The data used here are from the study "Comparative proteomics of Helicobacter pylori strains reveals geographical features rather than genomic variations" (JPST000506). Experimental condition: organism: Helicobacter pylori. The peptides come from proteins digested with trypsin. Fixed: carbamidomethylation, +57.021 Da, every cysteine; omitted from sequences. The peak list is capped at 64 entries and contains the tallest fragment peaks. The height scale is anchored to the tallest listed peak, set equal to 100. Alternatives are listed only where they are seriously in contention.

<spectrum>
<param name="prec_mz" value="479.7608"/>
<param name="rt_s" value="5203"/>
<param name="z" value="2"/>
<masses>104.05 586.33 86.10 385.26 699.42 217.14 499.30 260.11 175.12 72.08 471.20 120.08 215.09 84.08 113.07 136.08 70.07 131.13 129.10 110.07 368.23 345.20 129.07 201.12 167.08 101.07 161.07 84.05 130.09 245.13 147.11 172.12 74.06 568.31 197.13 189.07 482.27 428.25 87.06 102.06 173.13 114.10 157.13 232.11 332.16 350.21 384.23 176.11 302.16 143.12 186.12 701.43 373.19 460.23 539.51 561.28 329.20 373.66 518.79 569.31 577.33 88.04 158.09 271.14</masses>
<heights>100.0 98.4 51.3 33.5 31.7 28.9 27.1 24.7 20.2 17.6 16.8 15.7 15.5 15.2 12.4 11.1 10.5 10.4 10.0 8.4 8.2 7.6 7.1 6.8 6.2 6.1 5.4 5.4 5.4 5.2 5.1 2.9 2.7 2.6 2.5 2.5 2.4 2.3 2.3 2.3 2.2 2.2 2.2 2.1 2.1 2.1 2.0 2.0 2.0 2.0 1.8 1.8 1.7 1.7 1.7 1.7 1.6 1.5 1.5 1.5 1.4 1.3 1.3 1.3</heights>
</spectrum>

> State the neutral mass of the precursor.
Subtract 1.00728 from the m/z and multiply the result by 2: 957.507 Da.

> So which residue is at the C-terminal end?
That is arginine (R).

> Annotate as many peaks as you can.
70.07 (imm P), 86.10 (imm L/I), 87.06 (imm N), 101.07 (a2), 104.05 (imm M), 129.07 (b2), 158.09 (y1-NH3), 161.07 (internal GM-CO), 173.13 (internal LS-CO), 175.12 (y1), 189.07 (internal GM), 201.12 (internal LS), 217.14 (internal ML-CO), 232.11 (a3), 245.13 (internal ML), 260.11 (b3), 302.16 (internal GML), 345.20 (a4), 350.21 (y6++), 368.23 (y3-NH3), 373.19 (b4), 385.26 (y3), 482.27 (y4-NH3), 499.30 (y4), 568.31 (y5-H2O), 569.31 (y5-NH3), 586.33 (y5), 699.42 (y6)

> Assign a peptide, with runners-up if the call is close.
AGMLSNPLR
How sure: 0.99
Other possibilities: none in contention